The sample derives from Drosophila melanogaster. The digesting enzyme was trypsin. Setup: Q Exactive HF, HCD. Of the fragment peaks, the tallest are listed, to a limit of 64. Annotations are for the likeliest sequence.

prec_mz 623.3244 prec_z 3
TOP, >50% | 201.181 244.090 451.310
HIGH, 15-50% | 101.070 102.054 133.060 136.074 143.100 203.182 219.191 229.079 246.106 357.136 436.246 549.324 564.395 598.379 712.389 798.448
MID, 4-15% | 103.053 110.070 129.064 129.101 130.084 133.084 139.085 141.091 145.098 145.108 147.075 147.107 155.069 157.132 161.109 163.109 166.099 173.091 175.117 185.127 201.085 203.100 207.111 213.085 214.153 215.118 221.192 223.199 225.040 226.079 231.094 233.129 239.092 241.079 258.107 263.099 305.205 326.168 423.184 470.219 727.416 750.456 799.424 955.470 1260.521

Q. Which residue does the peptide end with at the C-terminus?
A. Lysine (K)

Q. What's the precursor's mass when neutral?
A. Evaluating 3 × (m/z − 1.00728) gives 1866.951 Da.

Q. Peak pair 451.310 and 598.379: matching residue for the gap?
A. Gap of 147.069 observed, consistent with residue mass 147.068 for phenylalanine (F).

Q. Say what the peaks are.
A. y1 451.31; y2 598.38; y3 727.42; b2 229.08; b3 357.14; b4 470.22; a2 201.09; immonium Q 101.07; immonium E 102.05

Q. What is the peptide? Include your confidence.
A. [+42.0106]-ADQLTEEQIAEFK[+304.2054], secure

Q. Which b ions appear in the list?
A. b2, b3 and b4.